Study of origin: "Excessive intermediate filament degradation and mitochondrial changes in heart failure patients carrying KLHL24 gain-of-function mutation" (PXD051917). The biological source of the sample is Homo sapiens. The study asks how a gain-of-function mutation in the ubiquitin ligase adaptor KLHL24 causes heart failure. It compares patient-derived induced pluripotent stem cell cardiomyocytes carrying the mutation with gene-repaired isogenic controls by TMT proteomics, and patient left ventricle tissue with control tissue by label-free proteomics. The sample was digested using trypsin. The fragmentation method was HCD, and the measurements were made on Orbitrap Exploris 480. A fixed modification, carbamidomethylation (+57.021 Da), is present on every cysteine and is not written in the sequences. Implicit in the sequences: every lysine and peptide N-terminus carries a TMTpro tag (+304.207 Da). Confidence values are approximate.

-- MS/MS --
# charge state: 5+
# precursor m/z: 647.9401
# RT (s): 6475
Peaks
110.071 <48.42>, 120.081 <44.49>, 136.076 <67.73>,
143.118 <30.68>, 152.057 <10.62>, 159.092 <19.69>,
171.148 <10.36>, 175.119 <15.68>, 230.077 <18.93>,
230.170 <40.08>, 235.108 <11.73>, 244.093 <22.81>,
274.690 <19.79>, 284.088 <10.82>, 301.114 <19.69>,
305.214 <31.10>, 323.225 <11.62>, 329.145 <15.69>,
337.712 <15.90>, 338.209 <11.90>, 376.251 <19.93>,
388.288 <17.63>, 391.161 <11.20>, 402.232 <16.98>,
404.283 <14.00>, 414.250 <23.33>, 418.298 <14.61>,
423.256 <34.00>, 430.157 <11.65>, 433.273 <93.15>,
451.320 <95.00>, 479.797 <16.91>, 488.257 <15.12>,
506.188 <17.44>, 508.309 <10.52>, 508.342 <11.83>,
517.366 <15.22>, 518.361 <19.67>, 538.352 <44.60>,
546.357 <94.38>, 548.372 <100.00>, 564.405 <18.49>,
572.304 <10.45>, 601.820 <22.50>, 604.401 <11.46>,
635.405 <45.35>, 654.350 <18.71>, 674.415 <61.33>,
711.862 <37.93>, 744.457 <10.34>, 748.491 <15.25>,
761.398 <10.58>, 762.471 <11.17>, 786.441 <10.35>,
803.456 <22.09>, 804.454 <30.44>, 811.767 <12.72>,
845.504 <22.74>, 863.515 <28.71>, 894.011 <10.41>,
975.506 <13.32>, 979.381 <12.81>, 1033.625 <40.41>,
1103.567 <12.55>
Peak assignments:
m/z 451.320: y1
m/z 538.352: y2
m/z 338.209: y3²⁺
m/z 804.454: y4
m/z 654.350: y8²⁺
m/z 711.862: y9²⁺
m/z 761.398: y10²⁺
m/z 376.251: b1
m/z 433.273: b2
m/z 546.357: b3
m/z 674.415: b4
m/z 803.456: b5
m/z 975.506: b7
m/z 1103.567: b8
m/z 786.441: y4-H2O
m/z 572.304: y7-NH3²⁺
m/z 518.361: a3
m/z 230.077: internal-ND
m/z 244.093: internal-DQ
m/z 301.114: internal-GDQ
m/z 329.145: internal-VND
m/z 391.161: internal-DFQ
m/z 430.157: internal-QEGD
m/z 506.188: internal-DFQD
m/z 110.071: H immonium
m/z 120.081: F immonium
m/z 305.214: cleaved tag
Shortlist:
  AGLQEGDQVLAVNDVDFQDIEHSK [firm]
PTMs: only the fixed ones
Calculated mass: 3234.6654 Da
Mass error: -0.4 ppm
Matched intensity: 51%
Cleavages seen: 14 of 23
Protein's organism: Homo sapiens
Probable co-eluting peptide: VISGTTLGYLSPK (3+), giving b2 517.366, y2 548.372, b3 604.401, y3 635.405, y4 748.491, b5 762.471, b6 863.515, b8 1033.625